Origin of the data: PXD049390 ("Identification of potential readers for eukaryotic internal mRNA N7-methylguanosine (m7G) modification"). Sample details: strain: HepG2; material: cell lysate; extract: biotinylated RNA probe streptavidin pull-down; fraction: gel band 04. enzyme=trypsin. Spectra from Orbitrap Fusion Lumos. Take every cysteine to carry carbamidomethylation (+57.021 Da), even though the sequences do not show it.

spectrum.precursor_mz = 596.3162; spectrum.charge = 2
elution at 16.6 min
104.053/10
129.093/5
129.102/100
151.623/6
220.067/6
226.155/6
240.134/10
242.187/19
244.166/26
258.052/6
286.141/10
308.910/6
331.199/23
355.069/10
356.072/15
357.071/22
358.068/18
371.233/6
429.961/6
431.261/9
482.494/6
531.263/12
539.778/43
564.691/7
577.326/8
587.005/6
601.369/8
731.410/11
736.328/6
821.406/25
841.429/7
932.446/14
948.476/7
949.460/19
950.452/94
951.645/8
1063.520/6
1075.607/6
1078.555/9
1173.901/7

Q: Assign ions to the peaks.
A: 244.166 = y2 +PK, 331.199 = y3 +S, 577.326 = y5 +FV, 821.406 = y7 +EN[Deamidated], 950.452 = y8 +E, 1078.555 = y9 +K, 539.778 = y9++, 242.187 = b2 +IK, 371.233 = b3 +E, 948.476 = b8, 129.102 = y1-H2O, 226.155 = y2-H2O, 932.446 = y8-H2O, 531.263 = y9-NH3++

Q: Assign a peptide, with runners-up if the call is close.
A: IKEEN[Deamidated]FVSPK 95%

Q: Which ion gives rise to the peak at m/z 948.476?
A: The peak at m/z 948.476 belongs to b8, i.e. the first 8 residues (IKEENFVS), charge 1+.

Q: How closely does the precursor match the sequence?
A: Theory gives m/z 596.3164; the error is then -0.4 ppm.

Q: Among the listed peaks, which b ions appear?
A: b2, b3 and b8.

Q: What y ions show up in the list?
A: y2, y3, y5, y7, y8 and y9.